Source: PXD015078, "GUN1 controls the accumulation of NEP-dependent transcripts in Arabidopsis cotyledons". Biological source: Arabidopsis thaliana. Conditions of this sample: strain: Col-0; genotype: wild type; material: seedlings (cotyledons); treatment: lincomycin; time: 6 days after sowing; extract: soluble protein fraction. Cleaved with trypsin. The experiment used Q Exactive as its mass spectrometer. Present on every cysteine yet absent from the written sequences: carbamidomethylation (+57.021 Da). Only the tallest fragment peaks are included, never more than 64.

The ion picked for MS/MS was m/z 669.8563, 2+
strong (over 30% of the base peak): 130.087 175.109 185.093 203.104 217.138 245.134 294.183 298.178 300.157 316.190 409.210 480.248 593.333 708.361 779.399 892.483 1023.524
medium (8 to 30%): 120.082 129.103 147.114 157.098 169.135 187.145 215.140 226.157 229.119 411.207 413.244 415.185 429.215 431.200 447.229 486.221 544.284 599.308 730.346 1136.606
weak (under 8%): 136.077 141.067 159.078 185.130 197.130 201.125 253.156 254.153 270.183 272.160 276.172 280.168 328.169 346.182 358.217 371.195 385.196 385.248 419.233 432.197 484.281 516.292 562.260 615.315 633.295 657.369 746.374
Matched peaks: 147.114 y1, 294.183 y2, 409.210 y3, 480.248 y4, 593.333 y5, 708.361 y6, 779.399 y7, 892.483 y8, 1023.524 y9, 1136.606 y10, 203.104 b2, 316.190 b3, 447.229 b4, 746.374 b7, 129.103 y1-H2O, 130.087 y1-NH3, 276.172 y2-H2O, 185.093 b2-H2O, 298.178 b3-H2O, 429.215 b4-H2O, 175.109 a2, 419.233 a4, 185.130 int LA, 187.145 int TI-CO, 197.130 int TI-H2O, 201.125 int DL-CO, 215.140 int TI, 217.138 int IM-CO, 229.119 int DL, 245.134 int IM, 300.157 int LAD, 328.169 int TIM-H2O, 346.182 int TIM, 358.217 int IML, 371.195 int ADLA, 413.244 int LADL, 415.185 int DLAD, 431.200 int MLAD, 120.082 imm F
Peptide: TTIMLADLADFK
Confidence: almost certain, 99%
Also possible: -
Mods: none
Monoisotopic mass: 1337.6901 Da
Intensity explained: 87%
Cleavages seen: 10 of 11
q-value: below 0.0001
Observed mass: 1337.698 Da